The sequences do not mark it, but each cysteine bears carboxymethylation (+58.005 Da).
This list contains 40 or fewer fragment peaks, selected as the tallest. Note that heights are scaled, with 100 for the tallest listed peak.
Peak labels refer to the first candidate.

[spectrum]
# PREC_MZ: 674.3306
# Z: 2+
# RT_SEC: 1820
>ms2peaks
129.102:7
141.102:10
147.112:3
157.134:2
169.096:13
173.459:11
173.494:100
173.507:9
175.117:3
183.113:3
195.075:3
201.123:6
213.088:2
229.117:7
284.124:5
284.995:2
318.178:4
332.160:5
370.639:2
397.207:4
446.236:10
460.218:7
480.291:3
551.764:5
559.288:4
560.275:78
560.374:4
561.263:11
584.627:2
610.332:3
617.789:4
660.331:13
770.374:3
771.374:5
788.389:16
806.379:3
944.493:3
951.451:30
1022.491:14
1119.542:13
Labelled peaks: [(129.10, "y1-H2O"), (141.10, "int PA-CO"), (147.11, "y1"), (169.10, "int PA"), (201.12, "a2"), (213.09, "int DP"), (229.12, "b2"), (284.12, "int DPA"), (318.18, "y3"), (332.16, "int PAY"), (397.21, "b4"), (446.24, "y4"), (460.22, "int PAYQ"), (551.76, "y10-NH3^2"), (559.29, "int PAYQV"), (560.28, "b5"), (561.26, "y5"), (617.79, "y11^2"), (660.33, "y6"), (770.37, "b7-NH3"), (788.39, "y7"), (951.45, "y8"), (1022.49, "y9"), (1119.54, "y10")]
Top hit: LDPAYQVDQGNK (confidence 0.99)
Chemical formula: C58H90N16O21; Precursor error: +0.0 ppm; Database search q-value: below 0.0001; Measured neutral mass: 1346.647 Da; Residues the ladder does not order: G10-N11

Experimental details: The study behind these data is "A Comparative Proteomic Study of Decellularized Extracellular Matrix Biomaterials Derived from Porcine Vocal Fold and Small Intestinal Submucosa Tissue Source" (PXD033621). Source organism: Sus scrofa. Conditions of this sample: material: vocal fold; treatment: native (not decellularized). Protease for the digest: trypsin. Measurements were performed with Orbitrap Fusion as the instrument.